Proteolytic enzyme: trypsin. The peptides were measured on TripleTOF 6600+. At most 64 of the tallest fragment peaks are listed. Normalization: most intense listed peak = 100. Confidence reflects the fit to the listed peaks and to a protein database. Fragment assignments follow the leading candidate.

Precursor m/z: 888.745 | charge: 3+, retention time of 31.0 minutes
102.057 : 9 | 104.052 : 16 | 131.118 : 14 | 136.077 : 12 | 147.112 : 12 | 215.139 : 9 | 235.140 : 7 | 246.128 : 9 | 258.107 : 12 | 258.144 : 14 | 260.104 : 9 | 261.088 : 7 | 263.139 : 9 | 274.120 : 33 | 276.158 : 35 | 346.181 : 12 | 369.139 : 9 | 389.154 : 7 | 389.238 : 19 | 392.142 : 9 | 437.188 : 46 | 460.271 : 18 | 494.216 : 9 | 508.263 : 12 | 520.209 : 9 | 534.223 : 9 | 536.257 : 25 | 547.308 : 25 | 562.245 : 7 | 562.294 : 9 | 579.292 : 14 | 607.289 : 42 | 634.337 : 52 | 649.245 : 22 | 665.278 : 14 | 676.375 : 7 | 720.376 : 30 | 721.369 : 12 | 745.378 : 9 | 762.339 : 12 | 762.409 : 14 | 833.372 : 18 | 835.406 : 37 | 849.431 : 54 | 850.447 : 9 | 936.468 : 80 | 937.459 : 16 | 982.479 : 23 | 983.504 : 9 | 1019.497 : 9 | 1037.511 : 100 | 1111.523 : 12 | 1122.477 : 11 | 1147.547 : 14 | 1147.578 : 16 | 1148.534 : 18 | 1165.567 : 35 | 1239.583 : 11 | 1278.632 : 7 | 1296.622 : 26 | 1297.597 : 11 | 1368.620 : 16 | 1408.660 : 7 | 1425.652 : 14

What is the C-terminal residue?
Lysine, K.

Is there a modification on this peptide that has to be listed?
Yes, specifically carbamidomethylation on C2.

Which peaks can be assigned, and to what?
mz,ion
147.112,y1
276.158,y2
389.238,y3
460.271,y4
547.308,y5
634.337,y6
762.409,y7
849.431,y8
936.468,y9
1037.511,y10
1165.567,y11
1296.622,y12
1425.652,y13
274.120,b2
437.188,b3
536.257,b4
607.289,b5
720.376,b6
835.406,b7
982.479,b8
1111.523,b9
1239.583,b10
1368.620,b11
258.144,y2-H2O
745.378,y7-NH3
1019.497,y10-H2O
1147.547,y11-H2O
1148.534,y11-NH3
833.372,y15-NH3++
246.128,a2
508.263,a4
258.107,internal EQ
263.139,internal YV
520.209,internal DFEQ
534.223,internal FEQE
104.052,Imm-M
136.077,Imm-Y

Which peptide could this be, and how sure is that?
LC[+57.0215]YVALDFEQEMQTSSQSSAIEK, 99%